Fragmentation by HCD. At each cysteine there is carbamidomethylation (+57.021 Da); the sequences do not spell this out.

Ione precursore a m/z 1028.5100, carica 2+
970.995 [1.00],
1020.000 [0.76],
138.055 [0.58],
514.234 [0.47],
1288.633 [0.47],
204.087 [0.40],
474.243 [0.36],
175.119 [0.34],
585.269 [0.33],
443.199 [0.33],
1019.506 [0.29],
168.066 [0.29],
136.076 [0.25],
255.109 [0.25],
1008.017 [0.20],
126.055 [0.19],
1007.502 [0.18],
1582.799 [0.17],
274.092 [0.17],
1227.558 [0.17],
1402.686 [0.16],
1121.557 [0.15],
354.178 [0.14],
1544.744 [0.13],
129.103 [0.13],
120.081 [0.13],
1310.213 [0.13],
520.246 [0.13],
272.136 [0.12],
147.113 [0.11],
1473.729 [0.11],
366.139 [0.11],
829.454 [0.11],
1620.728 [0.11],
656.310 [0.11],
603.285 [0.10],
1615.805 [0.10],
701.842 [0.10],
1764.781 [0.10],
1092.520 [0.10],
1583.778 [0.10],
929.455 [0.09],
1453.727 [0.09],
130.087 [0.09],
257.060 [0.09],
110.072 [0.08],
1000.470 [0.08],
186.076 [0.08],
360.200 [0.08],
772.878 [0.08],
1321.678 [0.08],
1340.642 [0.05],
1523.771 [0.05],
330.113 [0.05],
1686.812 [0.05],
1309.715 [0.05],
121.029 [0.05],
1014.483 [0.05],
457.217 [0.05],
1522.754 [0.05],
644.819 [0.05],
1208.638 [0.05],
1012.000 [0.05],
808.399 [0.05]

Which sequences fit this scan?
{"DRVYSNSIYELLENGQR": 0.99}

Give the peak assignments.
Y immonium	136.076
y1	175.119
b2-NH3	255.109
b2	272.136
b3-NH3	354.178
y3	360.200
y4-NH3	457.217
y4	474.243
y5-H2O	585.269
y5	603.285
y7	829.454
y16^2+	970.995
precursor-H2O^2+	1019.506
precursor-NH3^2+	1020.000
y9	1121.557
b10	1227.558
y11	1321.678
b11	1340.642
b12	1453.727
y13	1522.754

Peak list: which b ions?
b2, b10, b11 and b12.

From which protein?
Stimulator of interferon genes protein (STING1, Q86WV6), residues 237 to 253.

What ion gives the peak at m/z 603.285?
Peak at m/z 603.285, assigned y5: the last 5 residues (ENGQR), charge 1+.

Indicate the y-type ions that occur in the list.
y1, y3, y4, y5, y7, y9, y11, y13 and y16.